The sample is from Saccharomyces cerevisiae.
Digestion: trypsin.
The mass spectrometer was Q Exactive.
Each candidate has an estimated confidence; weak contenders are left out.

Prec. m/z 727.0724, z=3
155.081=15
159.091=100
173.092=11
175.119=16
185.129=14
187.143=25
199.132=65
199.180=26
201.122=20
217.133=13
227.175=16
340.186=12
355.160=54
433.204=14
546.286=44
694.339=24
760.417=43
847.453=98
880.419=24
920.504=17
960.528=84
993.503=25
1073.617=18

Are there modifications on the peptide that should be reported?
No modification to report.

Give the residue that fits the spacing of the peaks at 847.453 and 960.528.
The gap comes to 113.075. The residue that fits is leucine or isoleucine (L/I), residue mass 113.084.

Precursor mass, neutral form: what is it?
A neutral mass of 2178.195 Da follows from (m/z − 1.00728) × 3.

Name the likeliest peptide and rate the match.
ILPQEPEIWIISTLLEER (very high, 99%)

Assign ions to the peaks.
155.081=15 [n/a]
159.091=100 [W immonium]
173.092=11 [n/a]
175.119=16 [y1]
185.129=14 [n/a]
187.143=25 [n/a]
199.132=65 [n/a]
199.180=26 [a2]
201.122=20 [int. IS]
217.133=13 [n/a]
227.175=16 [b2]
340.186=12 [int. PEI]
355.160=54 [int. PQE]
433.204=14 [y3]
546.286=44 [y4]
694.339=24 [int. PQEPEI]
760.417=43 [y6]
847.453=98 [y7]
880.419=24 [n/a]
920.504=17 [b8]
960.528=84 [y8]
993.503=25 [n/a]
1073.617=18 [y9]

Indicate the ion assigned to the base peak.
m/z 159.091 is assigned as W immonium, that is, the immonium ion of tryptophan.

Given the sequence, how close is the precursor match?
Calculated m/z: 727.0718; error: +0.8 ppm.

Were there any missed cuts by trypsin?
The peptide contains none.